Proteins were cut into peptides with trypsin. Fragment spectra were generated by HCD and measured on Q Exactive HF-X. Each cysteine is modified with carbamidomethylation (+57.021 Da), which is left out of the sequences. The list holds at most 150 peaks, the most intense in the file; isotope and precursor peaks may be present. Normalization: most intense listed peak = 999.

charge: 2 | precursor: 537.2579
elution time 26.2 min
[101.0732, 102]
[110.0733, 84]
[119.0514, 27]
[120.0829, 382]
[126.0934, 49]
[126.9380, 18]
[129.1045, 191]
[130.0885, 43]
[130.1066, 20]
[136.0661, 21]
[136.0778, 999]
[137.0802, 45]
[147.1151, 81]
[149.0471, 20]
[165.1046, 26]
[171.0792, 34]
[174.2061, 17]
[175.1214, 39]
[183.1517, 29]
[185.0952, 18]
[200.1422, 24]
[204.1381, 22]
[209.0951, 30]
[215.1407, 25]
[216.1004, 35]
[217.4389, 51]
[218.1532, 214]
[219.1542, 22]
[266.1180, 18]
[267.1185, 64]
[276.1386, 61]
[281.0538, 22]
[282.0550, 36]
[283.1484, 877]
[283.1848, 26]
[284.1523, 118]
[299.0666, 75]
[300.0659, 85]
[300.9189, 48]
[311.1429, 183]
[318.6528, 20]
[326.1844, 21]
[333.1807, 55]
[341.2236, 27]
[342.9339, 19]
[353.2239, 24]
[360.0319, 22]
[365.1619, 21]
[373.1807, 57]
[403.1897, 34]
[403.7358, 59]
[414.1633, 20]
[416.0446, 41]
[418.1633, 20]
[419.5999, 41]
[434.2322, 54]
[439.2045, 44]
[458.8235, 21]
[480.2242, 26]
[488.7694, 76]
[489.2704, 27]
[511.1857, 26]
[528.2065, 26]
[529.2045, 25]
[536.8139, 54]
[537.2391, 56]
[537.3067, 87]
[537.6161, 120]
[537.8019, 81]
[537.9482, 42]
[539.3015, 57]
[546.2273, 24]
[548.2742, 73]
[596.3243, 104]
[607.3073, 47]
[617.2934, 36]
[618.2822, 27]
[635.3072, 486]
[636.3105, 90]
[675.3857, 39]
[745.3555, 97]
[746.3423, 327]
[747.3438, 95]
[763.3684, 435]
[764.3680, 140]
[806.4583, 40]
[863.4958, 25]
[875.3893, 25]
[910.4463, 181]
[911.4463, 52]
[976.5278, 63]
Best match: YFQSNTDAK
ID confidence: 99%
Competing matches: none
Modifications: none | Elemental formula: C47H68N12O17 | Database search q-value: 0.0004 | Residues whose order the peaks leave open: none
Matched peaks:
| m/z | ion |
|---|---|
| 101.07 | Imm-Q |
| 120.08 | Imm-F |
| 129.10 | y1-18 |
| 130.09 | y1-17 |
| 130.11 | y1-18 isotope |
| 136.08 | Imm-Y |
| 137.08 | Imm-Y isotope |
| 147.12 | y1 |
| 200.14 | y2-18 |
| 216.10 | int. QS |
| 218.15 | y2 |
| 219.15 | y2 isotope |
| 276.14 | int. FQ |
| 283.15 | a2 |
| 284.15 | a2 isotope |
| 311.14 | b2 |
| 333.18 | y3 |
| 373.18 | y7-18^2 |
| 418.16 | int. SNTD |
| 434.23 | y4 |
| 439.20 | b3 |
| 548.27 | y5 |
| 617.29 | y6-18 |
| 618.28 | y6-17 |
| 635.31 | y6 |
| 636.31 | y6 isotope |
| 745.36 | y7-18 |
| 746.34 | y7-17 |
| 747.34 | y7-17 isotope |
| 763.37 | y7 |
| 764.37 | y7 isotope |
| 910.45 | y8 |
| 911.45 | y8 isotope |